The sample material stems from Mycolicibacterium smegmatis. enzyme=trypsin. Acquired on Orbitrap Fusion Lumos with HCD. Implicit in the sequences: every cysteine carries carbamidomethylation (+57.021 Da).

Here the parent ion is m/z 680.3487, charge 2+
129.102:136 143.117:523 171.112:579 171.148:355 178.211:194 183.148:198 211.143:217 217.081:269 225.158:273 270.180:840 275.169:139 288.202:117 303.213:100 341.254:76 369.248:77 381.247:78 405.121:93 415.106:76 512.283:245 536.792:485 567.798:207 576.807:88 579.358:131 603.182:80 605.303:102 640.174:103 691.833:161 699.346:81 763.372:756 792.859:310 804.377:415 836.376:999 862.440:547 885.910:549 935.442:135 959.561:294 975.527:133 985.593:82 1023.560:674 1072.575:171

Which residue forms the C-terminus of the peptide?
Arginine, written R.

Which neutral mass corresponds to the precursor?
Applying (m/z − 1.00728) × 2 yields 1358.683 Da.

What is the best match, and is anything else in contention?
SEAPLVGTGMELR (prob. 99%)

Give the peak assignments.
[(217.081, "b2"), (288.202, "y2"), (381.247, "int APLV"), (536.792, "y10^2"), (605.303, "y5"), (763.372, "y7"), (862.440, "y8"), (975.527, "y9"), (1072.575, "y10")]
Probable co-eluting peptide: GLVVSSDDDEPVTM(ox)YLRK, charge 3, m/z 680.67; its peaks: b2 171.112, b3 270.180, y2 303.213, b4 369.248, y4 579.358, y8 1023.560